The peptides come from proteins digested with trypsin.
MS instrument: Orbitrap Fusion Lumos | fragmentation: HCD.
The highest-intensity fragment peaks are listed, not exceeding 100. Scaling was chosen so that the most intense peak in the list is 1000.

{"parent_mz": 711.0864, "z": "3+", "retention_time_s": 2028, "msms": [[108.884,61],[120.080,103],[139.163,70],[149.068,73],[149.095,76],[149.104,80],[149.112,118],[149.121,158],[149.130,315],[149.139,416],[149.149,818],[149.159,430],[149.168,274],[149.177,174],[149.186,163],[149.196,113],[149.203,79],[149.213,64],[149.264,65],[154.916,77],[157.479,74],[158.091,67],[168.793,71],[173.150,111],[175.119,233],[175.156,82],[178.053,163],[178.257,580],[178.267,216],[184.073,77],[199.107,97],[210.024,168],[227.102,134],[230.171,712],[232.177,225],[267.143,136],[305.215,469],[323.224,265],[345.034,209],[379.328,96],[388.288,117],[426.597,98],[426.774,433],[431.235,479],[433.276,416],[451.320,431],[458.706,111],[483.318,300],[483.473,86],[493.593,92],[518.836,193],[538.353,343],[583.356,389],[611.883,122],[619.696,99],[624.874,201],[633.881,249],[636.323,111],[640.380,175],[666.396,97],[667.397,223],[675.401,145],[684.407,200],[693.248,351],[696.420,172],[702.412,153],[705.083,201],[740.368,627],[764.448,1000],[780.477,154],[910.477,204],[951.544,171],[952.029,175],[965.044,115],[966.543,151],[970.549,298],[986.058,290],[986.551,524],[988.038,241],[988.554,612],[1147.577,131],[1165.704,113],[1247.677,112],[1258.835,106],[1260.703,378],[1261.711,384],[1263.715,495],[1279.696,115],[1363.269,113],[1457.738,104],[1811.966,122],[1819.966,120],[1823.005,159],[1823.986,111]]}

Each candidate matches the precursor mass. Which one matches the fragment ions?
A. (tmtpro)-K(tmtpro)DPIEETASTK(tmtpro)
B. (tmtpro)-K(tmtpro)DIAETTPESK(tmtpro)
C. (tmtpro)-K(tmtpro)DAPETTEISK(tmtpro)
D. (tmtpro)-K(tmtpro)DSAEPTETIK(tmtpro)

(tmtpro)-K(tmtpro)DIAETTPESK(tmtpro), listed as B.

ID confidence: near certain
Annotated peaks:
m/z 305.22: tag ion
m/z 426.77: b2++
m/z 451.32: y1+
m/z 483.32: b3++
m/z 518.84: b4++
m/z 538.35: y2+
m/z 583.36: b5++
m/z 624.87: b6-H2O++
m/z 633.88: b6++
m/z 667.40: y3+
m/z 675.40: b7-H2O++
m/z 684.41: b7++
m/z 705.08: precursor-H2O+++
m/z 764.45: y4+
m/z 966.54: y6+
m/z 1165.70: b5+
m/z 1261.71: y9-H2O+
m/z 1279.70: y9+